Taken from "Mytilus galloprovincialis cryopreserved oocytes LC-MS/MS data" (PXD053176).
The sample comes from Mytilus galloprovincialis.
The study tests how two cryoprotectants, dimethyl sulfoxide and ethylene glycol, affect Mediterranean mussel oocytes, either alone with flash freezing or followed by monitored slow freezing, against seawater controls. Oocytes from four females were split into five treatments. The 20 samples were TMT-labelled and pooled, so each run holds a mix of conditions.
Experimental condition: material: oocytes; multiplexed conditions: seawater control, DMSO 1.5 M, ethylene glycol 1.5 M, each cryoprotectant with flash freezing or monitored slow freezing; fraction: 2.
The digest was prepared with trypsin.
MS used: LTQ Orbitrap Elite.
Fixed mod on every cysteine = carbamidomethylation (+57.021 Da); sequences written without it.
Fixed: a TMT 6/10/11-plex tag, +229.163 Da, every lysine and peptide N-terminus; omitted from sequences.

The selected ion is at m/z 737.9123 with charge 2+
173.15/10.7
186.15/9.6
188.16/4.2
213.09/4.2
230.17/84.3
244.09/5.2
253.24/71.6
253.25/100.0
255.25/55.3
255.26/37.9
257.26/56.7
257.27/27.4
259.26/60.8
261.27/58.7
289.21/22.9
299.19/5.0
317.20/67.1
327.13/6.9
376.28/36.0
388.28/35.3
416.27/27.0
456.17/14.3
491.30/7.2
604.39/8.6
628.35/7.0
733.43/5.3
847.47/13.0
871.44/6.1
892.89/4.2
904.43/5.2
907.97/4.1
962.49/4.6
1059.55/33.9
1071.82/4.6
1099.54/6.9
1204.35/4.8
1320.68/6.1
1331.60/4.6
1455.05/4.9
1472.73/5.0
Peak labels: y1 +K = 376.28; y2 +D = 491.30; y3 +L = 604.39; y4 +E = 733.43; y5 +N = 847.47; y6 +D = 962.49; y7 +P = 1059.55; b1 +S = 317.20; b2 +V = 416.27; b4 +PD = 628.35; b6 +NE = 871.44; b8 +LD = 1099.54; a1 = 289.21; a2 = 388.28; int(PDN) = 327.13; int(PDNE) = 456.17; cleaved tag = 230.17
First choice: SVPDNELDK (confidence 99%)
Elemental formula: C58[13C]8H109N13[15N]2O22; Measured neutral mass: 1473.810 Da